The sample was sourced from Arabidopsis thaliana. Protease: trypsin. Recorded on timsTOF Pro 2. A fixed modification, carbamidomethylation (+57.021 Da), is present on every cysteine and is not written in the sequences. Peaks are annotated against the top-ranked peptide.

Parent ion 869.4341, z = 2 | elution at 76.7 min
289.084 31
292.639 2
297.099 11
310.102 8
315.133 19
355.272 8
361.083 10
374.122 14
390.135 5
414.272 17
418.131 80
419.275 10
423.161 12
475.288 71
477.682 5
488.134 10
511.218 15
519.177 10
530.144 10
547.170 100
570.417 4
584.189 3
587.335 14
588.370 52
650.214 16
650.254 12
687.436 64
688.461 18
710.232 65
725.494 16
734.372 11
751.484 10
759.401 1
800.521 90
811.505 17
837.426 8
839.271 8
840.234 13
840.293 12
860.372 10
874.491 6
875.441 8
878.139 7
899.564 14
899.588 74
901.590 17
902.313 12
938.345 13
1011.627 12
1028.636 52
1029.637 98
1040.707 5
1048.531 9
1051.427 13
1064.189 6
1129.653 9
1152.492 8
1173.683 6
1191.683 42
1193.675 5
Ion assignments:
y5 475.288
y6 +L 588.370
y7 +V 687.436
y8 +I 800.521
y9 +V 899.588
y10 +E 1028.636
y11 +Y 1191.683
b2 +[Acetyl]-MD 289.084
b3 +E 418.131
b4 +E 547.170
b5 +Y 710.232
b6 +E 839.271
b7 +V 938.345
b8 +I 1051.427
y11-H2O 1173.683
a3 390.135
a4 519.177
What it could be:
- [Acetyl]-MDEEYEVIVLGTGLK 99%
PTMs: acetylation on the N-terminus; Formula: C77H124N16O27S; Error: -0.3 ppm; Bonds covered: 9 of 14